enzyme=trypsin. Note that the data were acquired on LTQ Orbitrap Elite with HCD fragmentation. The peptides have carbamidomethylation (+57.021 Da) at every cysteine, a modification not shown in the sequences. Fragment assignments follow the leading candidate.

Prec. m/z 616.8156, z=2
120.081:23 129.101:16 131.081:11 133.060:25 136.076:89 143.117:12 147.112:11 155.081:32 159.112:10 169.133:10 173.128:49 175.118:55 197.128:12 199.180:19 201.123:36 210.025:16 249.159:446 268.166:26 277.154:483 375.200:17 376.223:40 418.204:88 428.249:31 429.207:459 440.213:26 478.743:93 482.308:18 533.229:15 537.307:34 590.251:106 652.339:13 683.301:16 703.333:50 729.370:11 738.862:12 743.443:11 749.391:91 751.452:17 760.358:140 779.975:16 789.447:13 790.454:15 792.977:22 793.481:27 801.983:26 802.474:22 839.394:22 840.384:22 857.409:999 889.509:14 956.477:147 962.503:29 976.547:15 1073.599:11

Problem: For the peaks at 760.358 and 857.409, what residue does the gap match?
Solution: Observed difference: 97.051. Matching residue: proline (P). Residue mass: 97.053.

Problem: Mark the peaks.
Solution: y1 = 175.118 | y4 = 418.204 | y5 = 533.229 | y6 = 590.251 | y7 = 703.333 | y8 = 760.358 | y9 = 857.409 | y9^2 = 429.207 | y10 = 956.477 | y10^2 = 478.743 | b2 = 277.154 | b3 = 376.223 | y9-H2O = 839.394 | y9-NH3 = 840.384 | a2 = 249.159 | internal PG = 155.081 | internal VP-CO = 169.133 | internal VP = 197.128 | internal PGL = 268.166 | internal PGLGD = 440.213 | immonium Y = 136.076

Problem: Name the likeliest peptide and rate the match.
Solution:
1. YIVPGLGDAGDR (99%)

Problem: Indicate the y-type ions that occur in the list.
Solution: y1, y4, y5, y6, y7, y8, y9 and y10.

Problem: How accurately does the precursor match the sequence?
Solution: Since the calculated m/z is 616.8171, the error works out to -2.5 ppm.

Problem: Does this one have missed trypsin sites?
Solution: Zero.

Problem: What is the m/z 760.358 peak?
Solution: The annotation at m/z 760.358 is y8, which stands for the last 8 residues (GLGDAGDR), charge 1+.